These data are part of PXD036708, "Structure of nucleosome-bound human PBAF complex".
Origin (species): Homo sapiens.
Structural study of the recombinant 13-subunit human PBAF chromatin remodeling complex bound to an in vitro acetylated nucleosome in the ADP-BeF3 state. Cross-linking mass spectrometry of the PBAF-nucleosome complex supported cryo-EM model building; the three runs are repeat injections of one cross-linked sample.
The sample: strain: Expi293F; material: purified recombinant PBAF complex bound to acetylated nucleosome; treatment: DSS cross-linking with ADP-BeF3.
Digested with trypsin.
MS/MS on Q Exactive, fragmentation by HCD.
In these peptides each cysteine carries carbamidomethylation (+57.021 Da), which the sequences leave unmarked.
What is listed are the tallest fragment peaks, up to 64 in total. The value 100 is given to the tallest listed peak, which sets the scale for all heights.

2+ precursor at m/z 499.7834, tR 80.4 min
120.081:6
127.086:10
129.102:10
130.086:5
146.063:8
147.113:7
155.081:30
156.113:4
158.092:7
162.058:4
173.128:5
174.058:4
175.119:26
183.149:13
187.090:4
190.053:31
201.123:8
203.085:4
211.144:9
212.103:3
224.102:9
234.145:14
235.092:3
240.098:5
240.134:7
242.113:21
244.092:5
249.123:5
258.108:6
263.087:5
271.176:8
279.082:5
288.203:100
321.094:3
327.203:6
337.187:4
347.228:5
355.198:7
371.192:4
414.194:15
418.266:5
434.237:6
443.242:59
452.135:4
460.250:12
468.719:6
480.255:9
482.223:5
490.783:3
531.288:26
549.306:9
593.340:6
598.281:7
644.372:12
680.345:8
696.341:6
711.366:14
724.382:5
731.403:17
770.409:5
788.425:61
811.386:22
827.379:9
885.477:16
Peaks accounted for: y1 +R at 175.119 | y2 +L at 288.203 | y4 +GD at 460.250 | y5 +A at 531.288 | y6 +L at 644.372 | y7 +S at 731.403 | y8 +G at 788.425 | y9 +P at 885.477 | y9 2+ at 443.242 | b2 +LP at 211.144 | b4 +GS at 355.198 | b8 at 711.366 | y1-NH3 at 158.092 | y2-NH3 at 271.176 | y8-H2O at 770.409 | y9-H2O 2+ at 434.237 | b4-H2O at 337.187 | a2 at 183.149 | a4 at 327.203 | p-H2O 2+ at 490.783 | int. PG-CO at 127.086 | int. PG at 155.081 | int. SL-CO at 173.128 | int. SL at 201.123 | int. PGS-H2O at 224.102 | int. PGS at 242.113 | int. AGD at 244.092
Putative peptide: LPGSLAGDLR
Estimated confidence: high, 99%
Other possibilities: none
Elemental formula: C43H75N13O14 | Monoisotopic mass: 997.5556 Da | Bonds covered: 8 of 9 | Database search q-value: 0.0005 | Precursor neutral mass: 997.552 Da | Cleavage: one end was not made by the enzyme | Order taken from the database: G7-D8